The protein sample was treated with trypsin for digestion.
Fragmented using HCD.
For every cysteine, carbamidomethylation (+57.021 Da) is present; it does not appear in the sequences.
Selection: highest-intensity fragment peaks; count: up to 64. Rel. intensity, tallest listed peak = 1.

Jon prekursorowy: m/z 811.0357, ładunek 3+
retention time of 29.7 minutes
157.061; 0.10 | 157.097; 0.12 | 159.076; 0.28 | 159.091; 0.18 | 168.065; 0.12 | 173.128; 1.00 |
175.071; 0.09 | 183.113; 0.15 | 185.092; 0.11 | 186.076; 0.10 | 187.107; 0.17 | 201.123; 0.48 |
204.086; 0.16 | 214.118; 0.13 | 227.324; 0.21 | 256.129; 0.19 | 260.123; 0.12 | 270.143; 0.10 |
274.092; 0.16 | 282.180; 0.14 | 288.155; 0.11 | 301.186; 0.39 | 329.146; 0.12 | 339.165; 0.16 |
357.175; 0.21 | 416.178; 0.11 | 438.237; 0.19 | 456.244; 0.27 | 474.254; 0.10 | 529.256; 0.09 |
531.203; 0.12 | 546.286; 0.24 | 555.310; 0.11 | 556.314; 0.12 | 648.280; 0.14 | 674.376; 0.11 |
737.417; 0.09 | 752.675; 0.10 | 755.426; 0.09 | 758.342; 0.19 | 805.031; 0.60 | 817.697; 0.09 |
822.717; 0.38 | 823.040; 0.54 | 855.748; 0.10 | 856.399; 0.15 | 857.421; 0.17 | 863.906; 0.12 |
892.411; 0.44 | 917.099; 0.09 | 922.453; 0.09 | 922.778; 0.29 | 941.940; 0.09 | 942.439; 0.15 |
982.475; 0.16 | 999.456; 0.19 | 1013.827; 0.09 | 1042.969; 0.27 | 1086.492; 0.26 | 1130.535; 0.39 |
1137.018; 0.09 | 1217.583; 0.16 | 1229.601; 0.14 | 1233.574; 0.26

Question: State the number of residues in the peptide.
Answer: Number of residues: 22.

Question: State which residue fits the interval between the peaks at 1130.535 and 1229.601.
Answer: A difference of 99.066 is observed; it matches valine (V), residue mass 99.068.

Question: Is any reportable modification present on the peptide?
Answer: No modification to report.

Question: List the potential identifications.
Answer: TGTSSDVGGYNYVSWYQQHPGK, probability 99%

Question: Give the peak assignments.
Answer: 159.076 is b2; 159.091 is immonium W; 187.107 is y2-NH3; 214.118 is int VGG; 260.123 is b3; 301.186 is y3; 329.146 is b4-H2O; 416.178 is b5-H2O; 438.237 is y4; 531.203 is b6-H2O; 648.280 is b7; 758.342 is y20+++; 805.031 is prec-H2O+++; 857.421 is y7; 863.906 is y14++; 892.411 is y15++; 941.940 is y16++; 942.439 is y16++ isotope; 999.456 is y17++; 1042.969 is y18++; 1086.492 is y19++; 1130.535 is y9; 1137.018 is y20++; 1229.601 is y10